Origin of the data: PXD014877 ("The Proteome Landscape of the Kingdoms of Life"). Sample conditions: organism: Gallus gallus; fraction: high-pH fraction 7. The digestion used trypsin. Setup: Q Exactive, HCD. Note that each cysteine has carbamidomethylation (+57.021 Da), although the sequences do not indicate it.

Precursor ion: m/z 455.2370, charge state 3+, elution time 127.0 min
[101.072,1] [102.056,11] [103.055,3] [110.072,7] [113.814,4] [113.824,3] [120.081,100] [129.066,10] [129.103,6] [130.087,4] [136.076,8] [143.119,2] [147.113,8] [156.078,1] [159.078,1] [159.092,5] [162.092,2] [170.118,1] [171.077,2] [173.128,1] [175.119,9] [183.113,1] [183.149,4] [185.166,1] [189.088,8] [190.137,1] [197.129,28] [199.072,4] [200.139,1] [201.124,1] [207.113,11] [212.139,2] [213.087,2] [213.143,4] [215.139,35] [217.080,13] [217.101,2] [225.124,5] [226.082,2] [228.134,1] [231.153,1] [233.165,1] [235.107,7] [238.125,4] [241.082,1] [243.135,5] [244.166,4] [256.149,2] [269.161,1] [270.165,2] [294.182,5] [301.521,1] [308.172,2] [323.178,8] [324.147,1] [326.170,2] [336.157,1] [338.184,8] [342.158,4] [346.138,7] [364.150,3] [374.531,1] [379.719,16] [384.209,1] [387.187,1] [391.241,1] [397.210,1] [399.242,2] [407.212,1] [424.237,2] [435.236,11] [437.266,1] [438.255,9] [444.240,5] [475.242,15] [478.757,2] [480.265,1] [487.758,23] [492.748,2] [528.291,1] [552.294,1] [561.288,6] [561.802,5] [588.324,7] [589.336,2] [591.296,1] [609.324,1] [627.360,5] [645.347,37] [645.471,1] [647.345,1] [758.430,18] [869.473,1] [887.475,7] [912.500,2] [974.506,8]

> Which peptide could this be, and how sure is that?
* EIFSELGLHYR, probability 99%

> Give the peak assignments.
120.081,Imm-F
645.347,y5
215.139,a2
487.758,y8^2+
758.430,y6
379.719,y6^2+
475.242,y3
102.056,a1
207.113,internal FS-CO
435.236,y7-H2O^2+
175.119,y1
974.506,y8
338.184,y2
136.076,Imm-Y
323.178,y5^2+
110.072,Imm-H
588.324,y4
235.107,internal FS
887.475,y7
346.138,internal FSE-H2O
561.288,y9^2+
444.240,y7^2+
243.135,b2
225.124,b2-H2O
238.125,y3^2+
364.150,internal FSE
478.757,y8-H2O^2+
308.172,internal GLH
374.531,y9^3+
387.187,internal SELG
609.324,y10-NH3^2+